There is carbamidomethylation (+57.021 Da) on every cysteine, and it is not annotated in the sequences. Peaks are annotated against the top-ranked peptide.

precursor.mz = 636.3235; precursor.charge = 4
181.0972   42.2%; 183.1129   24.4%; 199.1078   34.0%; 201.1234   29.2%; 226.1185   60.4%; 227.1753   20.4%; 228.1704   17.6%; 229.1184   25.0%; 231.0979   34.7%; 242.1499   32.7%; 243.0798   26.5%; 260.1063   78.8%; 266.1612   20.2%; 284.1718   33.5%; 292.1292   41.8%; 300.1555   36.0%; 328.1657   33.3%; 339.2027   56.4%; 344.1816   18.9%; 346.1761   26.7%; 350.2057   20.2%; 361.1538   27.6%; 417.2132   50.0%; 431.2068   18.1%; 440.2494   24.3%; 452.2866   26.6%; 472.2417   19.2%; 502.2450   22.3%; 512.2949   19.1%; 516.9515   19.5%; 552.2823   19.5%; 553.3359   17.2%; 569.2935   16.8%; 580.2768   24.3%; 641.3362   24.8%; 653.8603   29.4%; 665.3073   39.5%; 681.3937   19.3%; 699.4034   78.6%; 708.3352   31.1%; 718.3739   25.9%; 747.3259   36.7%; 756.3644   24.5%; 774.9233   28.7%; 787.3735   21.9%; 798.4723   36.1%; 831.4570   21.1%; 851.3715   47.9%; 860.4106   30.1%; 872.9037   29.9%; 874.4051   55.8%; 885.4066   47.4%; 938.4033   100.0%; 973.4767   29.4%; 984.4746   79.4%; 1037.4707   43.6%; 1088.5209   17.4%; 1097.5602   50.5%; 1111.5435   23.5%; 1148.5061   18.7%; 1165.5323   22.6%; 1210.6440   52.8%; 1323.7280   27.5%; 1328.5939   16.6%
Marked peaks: y2+ (284.1718), y3+ (431.2068), y4+ (502.2450), y5+ (665.3073), y7+ (851.3715), y8+ (938.4033), y9+ (1037.4707), y10+ (1165.5323), y11+ (1328.5939), y15++ (872.9037), b2+ (228.1704), b6+ (699.4034), b6++ (350.2057), b7+ (798.4723), y2-H2O+ (266.1612), y7-CH4SO+ (787.3735), y8-CH4SO+ (874.4051), y9-CH4SO+ (973.4767), y10-NH3+ (1148.5061), b4-H2O+ (440.2494), b5-H2O+ (553.3359), b6-H2O+ (681.3937), int(PTF-H2O) (328.1657), int(TEL) (344.1816), int(PTF) (346.1761), int(PTFA) (417.2132), int(TELQ) (472.2417), int(PTFAY) (580.2768), int(PTFAYQ) (708.3352)
Peptide: VKTELQVPTFAYQVSGEYAM(ox)HK
Confidence in the match: confident
Could also be: nothing close
Elemental formula: C115H176N28O35S
Bonds covered: 12 of 21
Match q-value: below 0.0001
Neutral mass: 2541.265 Da
Likely also present: LADLLDEAEQR, 2+, precursor 636.83. Ions: b3+ (300.1555), y6+ (747.3259), y7+ (860.4106), y9+ (1088.5209)

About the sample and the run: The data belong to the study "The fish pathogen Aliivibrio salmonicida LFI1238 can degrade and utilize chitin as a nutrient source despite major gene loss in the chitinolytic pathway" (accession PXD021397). Organism: Aliivibrio salmonicida LFI1238. The protease here was trypsin. Fragmentation: HCD; instrument: Q Exactive.